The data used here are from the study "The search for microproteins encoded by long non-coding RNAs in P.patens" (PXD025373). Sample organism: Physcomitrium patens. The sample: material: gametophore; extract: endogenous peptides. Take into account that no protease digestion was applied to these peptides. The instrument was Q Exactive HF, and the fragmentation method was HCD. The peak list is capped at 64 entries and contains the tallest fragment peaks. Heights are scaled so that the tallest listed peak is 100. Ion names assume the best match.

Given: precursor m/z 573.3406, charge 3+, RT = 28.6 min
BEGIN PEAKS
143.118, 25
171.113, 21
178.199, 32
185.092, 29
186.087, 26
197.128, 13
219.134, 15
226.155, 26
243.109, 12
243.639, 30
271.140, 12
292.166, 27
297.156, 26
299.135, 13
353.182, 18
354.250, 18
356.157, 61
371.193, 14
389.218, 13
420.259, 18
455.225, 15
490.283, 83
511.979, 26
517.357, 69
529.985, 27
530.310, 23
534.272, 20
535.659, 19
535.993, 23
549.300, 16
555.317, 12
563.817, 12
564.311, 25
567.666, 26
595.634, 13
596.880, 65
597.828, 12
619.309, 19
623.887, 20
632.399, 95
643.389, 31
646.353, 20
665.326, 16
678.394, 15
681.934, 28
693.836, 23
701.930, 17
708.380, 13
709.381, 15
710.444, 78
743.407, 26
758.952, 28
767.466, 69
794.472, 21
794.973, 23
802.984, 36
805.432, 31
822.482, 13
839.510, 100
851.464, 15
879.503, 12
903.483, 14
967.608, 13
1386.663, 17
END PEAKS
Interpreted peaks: 530.31 -> y4, 643.39 -> y5 +L, 839.51 -> y7 +PV, 420.26 -> y7 2+, 967.61 -> y8 +K, 596.88 -> y10 2+ +PK, 632.40 -> y11 2+ +A, 681.93 -> y12 2+ +V, 710.44 -> y13 2+ +G, 767.47 -> y14 2+ +N, 511.98 -> y14 3+, 802.98 -> y15 2+ +A, 535.66 -> y15 3+, 185.09 -> b2 +(ac)-AA, 299.14 -> b3 +N, 356.16 -> b4 +G, 455.23 -> b5 +V, 879.50 -> b9, 822.48 -> y7-NH3, 623.89 -> y11-NH3 2+, 701.93 -> y13-NH3 2+, 758.95 -> y14-NH3 2+, 794.47 -> y15-NH3 2+, 271.14 -> a3, 567.67 -> precursor-NH3 3+, 143.12 -> int VA-CO, 171.11 -> int VA, 186.09 -> int AN, 197.13 -> int PV, 226.16 -> int PK, 243.11 -> int ANG, 354.25 -> int PKK, 535.99 -> y15 3+ M+1, 794.97 -> y15-NH3 2+ M+1
Peptide: (ac)-AANGVAPKKPVLQRLN (99%)
Modified residues: acetylation on the N-terminus
Elemental formula: C76H132N24O21
Calculated mass: 1716.9999 Da
Precursor error: +0.0 ppm
Matched intensity: 60%
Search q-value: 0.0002
Protein match: Sucrose synthase (LOC112287296, A0A2K1JYM8)
Protein positions: 2-17
Protein's organism: Physcomitrium patens
Order taken from the database: P7-K8, P10-V11, Q13-N16